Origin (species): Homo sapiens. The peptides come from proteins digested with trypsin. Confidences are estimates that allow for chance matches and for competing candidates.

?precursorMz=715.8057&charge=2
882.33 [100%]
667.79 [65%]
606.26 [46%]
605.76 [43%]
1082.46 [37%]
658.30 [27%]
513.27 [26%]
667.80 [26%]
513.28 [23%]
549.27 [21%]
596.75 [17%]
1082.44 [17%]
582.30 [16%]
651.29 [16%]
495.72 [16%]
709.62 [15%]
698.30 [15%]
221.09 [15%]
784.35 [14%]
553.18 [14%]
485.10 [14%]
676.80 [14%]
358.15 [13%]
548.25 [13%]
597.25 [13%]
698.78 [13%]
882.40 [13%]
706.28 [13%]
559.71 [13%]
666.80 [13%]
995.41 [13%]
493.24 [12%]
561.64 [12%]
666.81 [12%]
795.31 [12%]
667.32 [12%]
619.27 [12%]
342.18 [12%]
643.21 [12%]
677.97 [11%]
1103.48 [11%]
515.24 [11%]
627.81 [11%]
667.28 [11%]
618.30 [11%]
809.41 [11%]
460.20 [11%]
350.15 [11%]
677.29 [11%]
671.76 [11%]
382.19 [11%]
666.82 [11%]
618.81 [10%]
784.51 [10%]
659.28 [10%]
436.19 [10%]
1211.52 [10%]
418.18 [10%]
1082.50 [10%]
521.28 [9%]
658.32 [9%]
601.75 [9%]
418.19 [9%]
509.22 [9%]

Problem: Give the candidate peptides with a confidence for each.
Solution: GYQSLSDS[+79.9663]PPGSR
ID confidence: 98%
Competing matches: n/a

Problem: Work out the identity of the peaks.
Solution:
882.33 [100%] [y8]
667.79 [65%] [?]
606.26 [46%] [y11²⁺ M+1]
605.76 [43%] [y11²⁺]
1082.46 [37%] [y10]
658.30 [27%] [?]
513.27 [26%] [?]
667.80 [26%] [?]
513.28 [23%] [y5]
549.27 [21%] [b5]
596.75 [17%] [y11-H2O²⁺]
1082.44 [17%] [?]
582.30 [16%] [y6-H3PO4]
651.29 [16%] [?]
495.72 [16%] [?]
709.62 [15%] [?]
698.30 [15%] [?]
221.09 [15%] [b2]
784.35 [14%] [y8-H3PO4]
553.18 [14%] [?]
485.10 [14%] [?]
676.80 [14%] [?]
358.15 [13%] [?]
548.25 [13%] [?]
597.25 [13%] [y11-NH3²⁺]
698.78 [13%] [?]
882.40 [13%] [?]
706.28 [13%] [?]
559.71 [13%] [?]
666.80 [13%] [?]
995.41 [13%] [y9]
493.24 [12%] [?]
561.64 [12%] [?]
666.81 [12%] [precursor-H3PO4²⁺]
795.31 [12%] [y7]
667.32 [12%] [?]
619.27 [12%] [b6-NH3]
342.18 [12%] [?]
643.21 [12%] [?]
677.97 [11%] [?]
1103.48 [11%] [?]
515.24 [11%] [?]
627.81 [11%] [?]
667.28 [11%] [?]
618.30 [11%] [b6-H2O]
809.41 [11%] [?]
460.20 [11%] [?]
350.15 [11%] [?]
677.29 [11%] [?]
671.76 [11%] [?]
382.19 [11%] [?]
666.82 [11%] [?]
618.81 [10%] [?]
784.51 [10%] [?]
659.28 [10%] [?]
436.19 [10%] [b4]
1211.52 [10%] [?]
418.18 [10%] [b4-H2O]
1082.50 [10%] [?]
521.28 [9%] [?]
658.32 [9%] [?]
601.75 [9%] [?]
418.19 [9%] [?]
509.22 [9%] [?]